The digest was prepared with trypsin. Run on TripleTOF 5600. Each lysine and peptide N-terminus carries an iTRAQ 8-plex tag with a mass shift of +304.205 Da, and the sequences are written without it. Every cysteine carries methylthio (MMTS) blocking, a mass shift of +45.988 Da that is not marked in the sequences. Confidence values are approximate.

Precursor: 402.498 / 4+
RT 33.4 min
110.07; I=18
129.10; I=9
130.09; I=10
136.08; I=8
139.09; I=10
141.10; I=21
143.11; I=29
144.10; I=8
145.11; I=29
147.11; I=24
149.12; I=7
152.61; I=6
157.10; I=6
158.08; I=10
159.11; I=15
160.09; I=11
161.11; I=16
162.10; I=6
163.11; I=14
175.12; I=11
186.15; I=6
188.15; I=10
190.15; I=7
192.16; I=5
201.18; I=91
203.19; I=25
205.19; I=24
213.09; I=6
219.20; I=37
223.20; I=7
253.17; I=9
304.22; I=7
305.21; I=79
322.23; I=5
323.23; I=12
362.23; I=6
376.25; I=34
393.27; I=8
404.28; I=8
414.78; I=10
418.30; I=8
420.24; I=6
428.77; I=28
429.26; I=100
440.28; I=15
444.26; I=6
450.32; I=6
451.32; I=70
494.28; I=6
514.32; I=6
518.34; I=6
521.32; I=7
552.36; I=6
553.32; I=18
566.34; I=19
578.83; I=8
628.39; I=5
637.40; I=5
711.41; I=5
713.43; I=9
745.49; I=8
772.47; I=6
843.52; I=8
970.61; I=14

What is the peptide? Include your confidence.
ALRPDLADK
Conf.: confident, 99%

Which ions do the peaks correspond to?
451.32 is y1 | 566.34 is y2 | 376.25 is b1 | 323.23 is b3^2 | 429.26 is b5^2 | 970.61 is b6 | 521.32 is b7^2 | 578.83 is b8^2 | 305.21 is cleaved tag

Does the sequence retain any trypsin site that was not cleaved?
No missed sites.

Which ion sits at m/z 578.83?
Identity of m/z 578.83: b8^2 - the first 8 residues (ALRPDLAD), charge 2+.

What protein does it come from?
5'(3')-deoxyribonucleotidase, cytosolic type (NT5C, Q8TCD5), residues 52 to 60.